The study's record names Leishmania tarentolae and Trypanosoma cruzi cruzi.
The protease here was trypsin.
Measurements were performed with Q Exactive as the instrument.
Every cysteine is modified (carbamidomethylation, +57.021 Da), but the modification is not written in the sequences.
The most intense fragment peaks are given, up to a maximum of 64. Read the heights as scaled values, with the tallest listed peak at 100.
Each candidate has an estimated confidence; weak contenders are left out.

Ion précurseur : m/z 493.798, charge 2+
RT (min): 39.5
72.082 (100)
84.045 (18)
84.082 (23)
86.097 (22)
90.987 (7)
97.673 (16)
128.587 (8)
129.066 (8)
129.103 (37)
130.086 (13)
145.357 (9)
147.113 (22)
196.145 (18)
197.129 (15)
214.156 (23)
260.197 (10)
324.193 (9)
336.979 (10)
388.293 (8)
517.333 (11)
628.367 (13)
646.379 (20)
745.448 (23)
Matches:
- QLVEEKLK (confident)
PTMs: none
Formula: C44H79N11O14
Share of listed intensity explained: 80%
Bonds covered: 6 of 7
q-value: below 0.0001
Taxon: Leishmania tarentolae
Neutral mass: 985.581 Da
Fragment annotation: imm. V = 72.082, imm. E-H2O = 84.045, imm. K-NH3 = 84.082, imm. L/I = 86.097, y1-H2O = 129.103, y1-NH3 = 130.086, y1 = 147.113, a2 = 214.156, y2 = 260.197, b3-NH3 = 324.193, y3 = 388.293, y4 = 517.333, y5-H2O = 628.367, y5 = 646.379, y6 = 745.448